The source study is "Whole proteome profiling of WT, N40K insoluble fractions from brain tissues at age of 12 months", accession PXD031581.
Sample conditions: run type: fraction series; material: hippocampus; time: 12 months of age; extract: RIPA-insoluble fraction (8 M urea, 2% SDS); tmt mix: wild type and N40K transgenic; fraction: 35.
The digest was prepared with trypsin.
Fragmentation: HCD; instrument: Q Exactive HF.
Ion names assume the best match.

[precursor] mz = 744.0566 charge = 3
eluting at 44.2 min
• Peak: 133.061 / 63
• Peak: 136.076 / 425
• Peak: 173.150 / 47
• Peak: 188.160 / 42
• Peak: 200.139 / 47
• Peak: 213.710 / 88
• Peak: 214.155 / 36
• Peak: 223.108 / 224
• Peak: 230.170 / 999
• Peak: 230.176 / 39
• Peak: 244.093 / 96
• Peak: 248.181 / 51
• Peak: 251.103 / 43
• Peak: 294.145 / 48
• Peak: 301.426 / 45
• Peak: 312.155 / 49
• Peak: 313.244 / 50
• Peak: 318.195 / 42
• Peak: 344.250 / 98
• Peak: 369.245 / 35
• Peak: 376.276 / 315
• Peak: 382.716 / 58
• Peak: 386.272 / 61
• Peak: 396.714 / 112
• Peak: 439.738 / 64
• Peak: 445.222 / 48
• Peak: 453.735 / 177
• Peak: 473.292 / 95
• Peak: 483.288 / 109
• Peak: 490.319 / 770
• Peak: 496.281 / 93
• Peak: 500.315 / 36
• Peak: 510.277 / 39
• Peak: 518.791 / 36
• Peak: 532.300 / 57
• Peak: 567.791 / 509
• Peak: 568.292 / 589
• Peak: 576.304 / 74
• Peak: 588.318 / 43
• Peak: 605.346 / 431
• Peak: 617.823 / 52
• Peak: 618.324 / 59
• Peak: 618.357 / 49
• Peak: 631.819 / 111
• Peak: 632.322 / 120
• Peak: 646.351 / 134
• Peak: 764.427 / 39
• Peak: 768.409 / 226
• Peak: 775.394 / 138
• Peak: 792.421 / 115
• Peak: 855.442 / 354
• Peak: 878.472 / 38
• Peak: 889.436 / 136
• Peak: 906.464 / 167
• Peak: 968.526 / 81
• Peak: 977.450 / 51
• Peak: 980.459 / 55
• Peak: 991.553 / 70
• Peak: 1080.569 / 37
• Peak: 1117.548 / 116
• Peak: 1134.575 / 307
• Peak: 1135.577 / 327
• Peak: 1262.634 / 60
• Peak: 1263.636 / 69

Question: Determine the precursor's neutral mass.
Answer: Taking the proton mass 1.00728 off the m/z and then multiplying by 3 gives 2229.148 Da.

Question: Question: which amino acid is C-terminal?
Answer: K, that is, lysine.

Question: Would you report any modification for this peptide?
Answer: The answer is yes: a TMT 6/10/11-plex tag on the N-terminus and a TMT 6/10/11-plex tag on K14.

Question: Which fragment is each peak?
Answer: {"376.276": "y1", "490.319": "y2", "605.346": "y3", "768.409": "y4", "855.442": "y5", "968.526": "y6", "386.272": "b1", "500.315": "b2", "792.421": "b4", "396.714": "b4(2+)", "906.464": "b5", "453.735": "b5(2+)", "510.277": "b6(2+)", "1134.575": "b7", "567.791": "b7(2+)", "1262.634": "b8", "631.819": "b8(2+)", "473.292": "y2-NH3", "588.318": "y3-NH3", "483.288": "b2-NH3", "646.351": "b3-NH3", "775.394": "b4-NH3", "889.436": "b5-NH3", "445.222": "b5-NH3(2+)", "1117.548": "b7-NH3", "764.427": "a4", "878.472": "a5", "223.108": "int. SY-CO", "244.093": "int. EN", "251.103": "int. SY", "136.076": "Y immonium", "230.170": "whole tag", "568.292": "b7(2+) 13C", "632.322": "b8(2+) 13C", "1135.577": "b7 13C", "1263.636": "b8 13C"}

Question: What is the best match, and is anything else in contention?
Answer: (tmt)-RNYENLDQLSYDNK(tmt) 99%

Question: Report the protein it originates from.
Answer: Glutamate receptor (Grin1, A2AI21), residues 194 to 207.